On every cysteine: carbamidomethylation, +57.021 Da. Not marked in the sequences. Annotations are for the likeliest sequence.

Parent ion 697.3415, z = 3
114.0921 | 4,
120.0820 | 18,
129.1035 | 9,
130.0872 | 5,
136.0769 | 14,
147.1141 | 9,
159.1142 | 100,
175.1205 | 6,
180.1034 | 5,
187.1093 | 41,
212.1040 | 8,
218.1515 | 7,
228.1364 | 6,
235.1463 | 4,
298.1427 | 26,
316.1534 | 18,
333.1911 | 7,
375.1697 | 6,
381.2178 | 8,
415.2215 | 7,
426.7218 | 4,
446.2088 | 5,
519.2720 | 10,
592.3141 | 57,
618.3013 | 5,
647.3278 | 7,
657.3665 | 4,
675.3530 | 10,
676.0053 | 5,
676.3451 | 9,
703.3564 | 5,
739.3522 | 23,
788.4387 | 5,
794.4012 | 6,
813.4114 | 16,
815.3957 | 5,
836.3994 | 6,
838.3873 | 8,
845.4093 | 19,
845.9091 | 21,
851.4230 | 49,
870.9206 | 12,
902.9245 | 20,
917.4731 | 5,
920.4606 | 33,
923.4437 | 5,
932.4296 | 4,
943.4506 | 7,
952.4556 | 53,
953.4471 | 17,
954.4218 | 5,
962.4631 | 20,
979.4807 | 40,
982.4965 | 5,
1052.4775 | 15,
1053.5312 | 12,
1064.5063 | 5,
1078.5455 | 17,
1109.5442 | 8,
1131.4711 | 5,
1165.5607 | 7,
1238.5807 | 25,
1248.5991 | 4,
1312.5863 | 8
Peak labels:
147.1141 y1
218.1515 y2
381.2178 y3
592.3141 y5
739.3522 y6
426.7218 y7++
845.4093 y13++
902.9245 y14++
952.4556 y15++
187.1093 b2
815.3957 b7
962.4631 b8
1109.5442 b9
1238.5807 b10
129.1035 y1-H2O
130.0872 y1-NH3
675.3530 y6-CH4SO
788.4387 y7-CH4SO
813.4114 y13-CH4SO++
836.3994 y13-H2O++
870.9206 y14-CH4SO++
920.4606 y15-CH4SO++
943.4506 y15-H2O++
159.1142 a2
676.0053 precursor-CH4SO+++
212.1040 PN internal
375.1697 PNY internal
446.2088 PNYA internal
120.0820 immonium F
136.0769 immonium Y
676.3451 precursor-CH4SO+++ isotope
845.9091 y13++ isotope
Call: SVVDEREFFEIM[+15.9949]PNYAK, probability 99%
PTMs: oxidation on M12
Theoretical neutral mass: 2088.9826 Da
Error: +9.6 ppm
Bonds covered: 12 of 16
Organism: Homo sapiens
Order not fixed by the main ion series: S1-V2, E5-E7, P13-N14

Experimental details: This one is from Homo sapiens. Fragmentation | HCD.